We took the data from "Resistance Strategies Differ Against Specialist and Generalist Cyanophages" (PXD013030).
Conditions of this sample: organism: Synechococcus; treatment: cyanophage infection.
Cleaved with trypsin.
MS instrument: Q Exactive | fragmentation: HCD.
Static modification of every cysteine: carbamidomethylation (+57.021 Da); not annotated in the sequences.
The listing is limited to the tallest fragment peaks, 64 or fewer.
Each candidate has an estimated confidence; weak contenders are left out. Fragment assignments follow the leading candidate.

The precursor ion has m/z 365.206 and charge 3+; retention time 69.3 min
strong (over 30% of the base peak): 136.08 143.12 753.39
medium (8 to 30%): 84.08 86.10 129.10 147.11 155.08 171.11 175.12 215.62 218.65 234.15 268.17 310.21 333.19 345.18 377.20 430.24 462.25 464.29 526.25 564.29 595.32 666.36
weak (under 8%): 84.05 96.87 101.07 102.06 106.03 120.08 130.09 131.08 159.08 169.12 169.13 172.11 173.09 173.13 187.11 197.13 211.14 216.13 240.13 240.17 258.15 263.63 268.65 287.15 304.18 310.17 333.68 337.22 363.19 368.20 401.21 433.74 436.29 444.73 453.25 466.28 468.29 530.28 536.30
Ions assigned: y1 at 175.12; y3 at 466.28; y4 at 595.32; y5 at 666.36; y5++ at 333.68; y6 at 753.39; y6++ at 377.20; y7++ at 433.74; y8++ at 462.25; b2 at 171.11; y6-H2O++ at 368.20; y8-H2O++ at 453.25; a2 at 143.12; internal SA-CO at 131.08; internal SA at 159.08; internal GLS-H2O at 240.13; internal GLS at 258.15; imm. E-H2O at 84.05; imm. K-NH3 at 84.08; imm. L/I at 86.10; imm. E at 102.06; imm. Y at 136.08
Likeliest peptide: AVGLSAEYKR (99%)
PTMs: none; Matched intensity: 55%; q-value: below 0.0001; Measured neutral mass: 1092.596 Da; Order not shown by the fragments: A1-V2, Y8-K9